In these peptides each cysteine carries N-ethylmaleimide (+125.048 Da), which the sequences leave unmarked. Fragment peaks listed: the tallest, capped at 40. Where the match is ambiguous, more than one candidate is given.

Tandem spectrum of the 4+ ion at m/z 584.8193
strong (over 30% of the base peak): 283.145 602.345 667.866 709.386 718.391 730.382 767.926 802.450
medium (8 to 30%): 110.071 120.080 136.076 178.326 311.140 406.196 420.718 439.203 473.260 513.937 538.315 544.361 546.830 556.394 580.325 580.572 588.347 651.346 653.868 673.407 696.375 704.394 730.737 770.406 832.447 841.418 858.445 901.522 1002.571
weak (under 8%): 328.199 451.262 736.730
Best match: RPAQQAVRPAQMTVEEQLRK (0.90)
Share of listed intensity explained: 59%
Backbone bonds with an ion: 8 of 19
Fragment annotation:
602.345,b(11)(2+)
718.391,b(13)(2+)
802.450,y(6)
667.866,b(12)(2+)
767.926,b(14)(2+)
709.386,b(13)-H2O(2+)
901.522,y(7)
673.407,y(5)
580.325,parent-H2O(4+)
832.447,b(15)(2+)
580.572,parent-NH3(4+)
538.315,b(10)(2+)
544.361,y(4)
730.737,b(19)(3+)
1002.571,y(8)
328.199,y(5)-H2O(2+)
451.262,y(7)(2+)

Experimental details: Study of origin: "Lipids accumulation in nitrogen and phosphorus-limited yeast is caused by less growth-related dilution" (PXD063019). Species listed for the study: Yarrowia lipolytica and Rhodotorula toruloides. The protein sample was treated with trypsin for digestion. The fragments were produced by HCD.